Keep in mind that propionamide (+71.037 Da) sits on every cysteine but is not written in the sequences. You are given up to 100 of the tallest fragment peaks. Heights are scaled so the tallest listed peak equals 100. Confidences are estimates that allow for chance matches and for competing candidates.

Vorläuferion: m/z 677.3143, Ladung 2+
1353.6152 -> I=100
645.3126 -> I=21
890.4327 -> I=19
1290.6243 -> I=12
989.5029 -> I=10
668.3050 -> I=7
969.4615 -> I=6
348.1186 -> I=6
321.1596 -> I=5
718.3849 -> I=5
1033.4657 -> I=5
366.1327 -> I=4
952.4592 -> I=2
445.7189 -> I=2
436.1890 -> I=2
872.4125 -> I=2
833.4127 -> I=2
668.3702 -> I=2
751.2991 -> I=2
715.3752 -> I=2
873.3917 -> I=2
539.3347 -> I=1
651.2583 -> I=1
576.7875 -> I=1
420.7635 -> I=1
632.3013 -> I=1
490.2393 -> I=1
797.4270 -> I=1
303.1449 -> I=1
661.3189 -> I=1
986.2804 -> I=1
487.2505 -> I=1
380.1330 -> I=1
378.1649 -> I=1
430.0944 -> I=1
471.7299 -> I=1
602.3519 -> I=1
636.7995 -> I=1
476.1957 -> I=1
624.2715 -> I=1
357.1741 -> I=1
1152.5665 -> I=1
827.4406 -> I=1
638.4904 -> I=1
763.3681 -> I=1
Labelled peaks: 1353.6152 -> parent, 645.3126 -> parent-CH4SO^2, 668.3050 -> parent-H2O^2, 969.4615 -> b9-CH4SO, 321.1596 -> y2, 1033.4657 -> b9, 436.1890 -> y3, 668.3702 -> b6-CH4SO, 751.2991 -> y6, 539.3347 -> b5-CH4SO, 490.2393 -> b4
Suggested sequence: RM(ox)SVIEEGDCK [0.90]
Molecular formula: C53H92N16O21S2
Bonds covered: 4 of 10
From protein: Glycogen phosphorylase, brain form (PYGB, P11216)
Position in protein: 428-438
Taxon: Homo sapiens
Observed mass: 1352.614 Da
Order taken from the database: R1-V4, E6-G8, C10-K11

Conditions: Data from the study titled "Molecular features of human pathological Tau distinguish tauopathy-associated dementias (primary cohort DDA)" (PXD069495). The sample analysed here came from Homo sapiens. Sample conditions: material: cerebral cortex; clinical group: Alzheimer disease; extract: sarkosyl-insoluble fraction. The protease used was trypsin. Mass spectrometer: timsTOF Pro.